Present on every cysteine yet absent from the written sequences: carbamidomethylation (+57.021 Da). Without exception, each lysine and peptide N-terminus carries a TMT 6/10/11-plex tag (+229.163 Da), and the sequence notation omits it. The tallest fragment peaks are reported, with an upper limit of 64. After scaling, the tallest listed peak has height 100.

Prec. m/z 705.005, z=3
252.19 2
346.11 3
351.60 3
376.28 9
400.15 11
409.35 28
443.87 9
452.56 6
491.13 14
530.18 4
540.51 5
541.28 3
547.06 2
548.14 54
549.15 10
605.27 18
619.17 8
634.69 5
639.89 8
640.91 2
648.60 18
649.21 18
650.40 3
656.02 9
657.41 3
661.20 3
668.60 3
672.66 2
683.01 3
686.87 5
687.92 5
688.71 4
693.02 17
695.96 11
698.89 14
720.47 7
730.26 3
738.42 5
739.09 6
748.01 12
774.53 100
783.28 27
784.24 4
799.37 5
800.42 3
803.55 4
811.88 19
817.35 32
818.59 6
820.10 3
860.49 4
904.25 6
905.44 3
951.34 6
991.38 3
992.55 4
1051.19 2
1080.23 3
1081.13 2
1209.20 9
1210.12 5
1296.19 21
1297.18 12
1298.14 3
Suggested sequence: TQNSCMEESPTAGDK (99%)
PTMs: only the fixed ones
Formula: C79[13C]8H143N21[15N]2O33S2
Theoretical neutral mass: 2111.9869 Da
Backbone bonds with an ion: 9 of 14
Source protein: Isoform 2 of Sodium/potassium/calcium exchanger 2 (Slc24a2, Q8BUN9-2)
Protein positions: 366-380
Protein's organism: Mus musculus
Explained peaks:
* 376.28 = y1
* 409.35 = y6++
* 443.87 = y7-H2O++
* 452.56 = y7++
* 491.13 = y2
* 530.18 = y3-H2O
* 548.14 = y3
* 549.15 = y3 13C
* 605.27 = b8++
* 619.17 = y4
* 648.60 = b9++
* 698.89 = prec-H2O+++
* 748.01 = b11++
* 774.53 = b12-H2O++
* 783.28 = b12++
* 799.37 = y6-H2O
* 800.42 = y6-H2O 13C
* 811.88 = b13++
* 817.35 = y6
* 820.10 = b5
* 904.25 = y7
* 905.44 = y7 13C
* 951.34 = b6
* 1080.23 = b7
* 1081.13 = b7 13C
* 1209.20 = b8
* 1210.12 = b8 13C
* 1296.19 = b9
* 1297.18 = b9 13C

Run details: Species in the dataset: Homo sapiens and Mus musculus. Peptides were generated by digestion with trypsin. Fragmentation | CID. MS2 resolution: low (0.5 m/z tolerance).